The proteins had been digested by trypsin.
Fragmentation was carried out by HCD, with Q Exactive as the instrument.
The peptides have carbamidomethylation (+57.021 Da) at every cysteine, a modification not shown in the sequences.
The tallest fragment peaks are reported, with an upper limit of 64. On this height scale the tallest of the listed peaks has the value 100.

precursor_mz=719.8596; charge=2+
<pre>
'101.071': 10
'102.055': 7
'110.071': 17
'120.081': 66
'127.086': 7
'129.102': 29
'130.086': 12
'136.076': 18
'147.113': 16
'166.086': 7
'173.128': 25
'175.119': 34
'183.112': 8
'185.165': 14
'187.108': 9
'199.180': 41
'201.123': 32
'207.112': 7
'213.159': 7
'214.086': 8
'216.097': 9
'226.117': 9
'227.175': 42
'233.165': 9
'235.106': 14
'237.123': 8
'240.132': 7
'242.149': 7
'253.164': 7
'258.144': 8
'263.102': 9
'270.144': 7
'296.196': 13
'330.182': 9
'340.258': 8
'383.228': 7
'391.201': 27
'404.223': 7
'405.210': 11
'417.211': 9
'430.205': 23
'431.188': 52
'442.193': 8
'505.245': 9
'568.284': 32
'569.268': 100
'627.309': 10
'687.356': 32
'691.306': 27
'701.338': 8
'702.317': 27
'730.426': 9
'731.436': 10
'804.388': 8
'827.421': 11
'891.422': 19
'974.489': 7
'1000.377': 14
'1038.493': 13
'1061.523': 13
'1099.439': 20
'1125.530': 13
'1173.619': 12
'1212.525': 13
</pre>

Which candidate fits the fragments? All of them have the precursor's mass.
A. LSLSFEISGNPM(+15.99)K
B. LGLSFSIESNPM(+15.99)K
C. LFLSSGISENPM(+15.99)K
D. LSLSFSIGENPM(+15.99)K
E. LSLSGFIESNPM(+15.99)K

Choose D, LSLSFSIGENPM(+15.99)K.

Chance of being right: 0.90
Peaks accounted for:
* 147.11 = y1
* 391.20 = y3
* 505.25 = y4
* 691.31 = y6
* 804.39 = y7
* 891.42 = y8
* 1038.49 = y9
* 1125.53 = y10
* 201.12 = b2
* 129.10 = y1-H2O
* 130.09 = y1-NH3
* 627.31 = y6-CH4SO
* 827.42 = y8-CH4SO
* 974.49 = y9-CH4SO
* 1061.52 = y10-CH4SO
* 183.11 = b2-H2O
* 296.20 = b3-H2O
* 383.23 = b4-H2O
* 173.13 = a2
* 240.13 = int. SIG-H2O
* 258.14 = int. SIG
* 405.21 = int. FSIG
* 102.06 = immonium E
* 120.08 = immonium F